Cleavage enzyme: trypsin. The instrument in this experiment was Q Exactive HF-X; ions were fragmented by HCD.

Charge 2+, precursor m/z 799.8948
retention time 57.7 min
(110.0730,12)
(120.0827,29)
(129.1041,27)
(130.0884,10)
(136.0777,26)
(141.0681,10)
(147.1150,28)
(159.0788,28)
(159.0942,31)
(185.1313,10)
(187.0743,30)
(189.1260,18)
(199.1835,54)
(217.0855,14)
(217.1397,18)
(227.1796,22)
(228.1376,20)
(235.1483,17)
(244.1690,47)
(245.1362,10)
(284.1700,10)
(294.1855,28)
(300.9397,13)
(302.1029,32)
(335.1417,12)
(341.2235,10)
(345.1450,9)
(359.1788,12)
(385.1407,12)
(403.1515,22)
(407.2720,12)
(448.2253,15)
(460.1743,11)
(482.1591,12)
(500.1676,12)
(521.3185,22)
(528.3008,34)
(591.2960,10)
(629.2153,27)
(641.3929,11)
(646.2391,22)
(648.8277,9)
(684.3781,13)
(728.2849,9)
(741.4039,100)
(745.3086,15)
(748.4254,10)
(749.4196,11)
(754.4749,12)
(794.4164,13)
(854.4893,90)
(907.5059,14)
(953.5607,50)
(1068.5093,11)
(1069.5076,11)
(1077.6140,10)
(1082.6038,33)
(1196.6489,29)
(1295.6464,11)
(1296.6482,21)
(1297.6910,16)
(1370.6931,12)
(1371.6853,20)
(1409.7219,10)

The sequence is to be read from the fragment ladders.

In neutral form, the 2+ precursor at m/z 799.8948 has a mass of 1597.775 Da.

y ladder from the C-terminus, baseline water + proton = 19.018:
y1 147.1150: +128.0972 = K
y2 294.1855: +147.0705 = F
y3 407.2720: +113.0865 = L/I
y4 521.3185: +114.0465 = N
y5 684.3781: +163.0596 = Y
y6 741.4039: +57.0258 = G
y7 854.4893: +113.0854 = L/I
y8 953.5607: +99.0714 = V
y9 1082.6038: +129.0431 = E
y10 1196.6489: +114.0451 = N
y11 1297.6910: +101.0421 = T
Delta (MH+ - last y): 301.09 = possibly D + W (order not shown)

b ladder as read from the N-terminus, with a proton (1.007) as the base:
b 187.0743: +186.0670 = possibly W, or A + D, or E + G (order not shown)
b 302.1029: +115.0286 = D
b 403.1515: +101.0486 = T
b 646.2391: +243.0876 = possibly D + Q, or E + N, or G + W (order not shown)
b 745.3086: +99.0695 = V

That gives {186.0670}DTNEVLGYNLFK; these steps do not settle the rest. Each L may be isoleucine.

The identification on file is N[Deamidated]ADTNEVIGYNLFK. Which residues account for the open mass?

The gap of 186.0670 is N[Deamidated]A, calculated 186.064.
Its calculated mass is 1597.762 Da, and the precursor gives 1597.775.

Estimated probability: 98%
Matched peaks:
120.0827  immonium F
129.1041  y1-H2O
130.0884  y1-NH3
136.0777  immonium Y
147.1150  y1
159.0788  a2
187.0743  b2
217.0855  int. DT
228.1376  int. NL
294.1855  y2
302.1029  b3
335.1417  int. GYN
345.1450  int. TNE
385.1407  b4-H2O
403.1515  b4
407.2720  y3
448.2253  int. IGYN
460.1743  int. DTNE
500.1676  b5-NH3
521.3185  y4
629.2153  b6-NH3
646.2391  b6
684.3781  y5
728.2849  b7-NH3
741.4039  y6
745.3086  b7
854.4893  y7
953.5607  y8
1082.6038  y9
1196.6489  y10
1297.6910  y11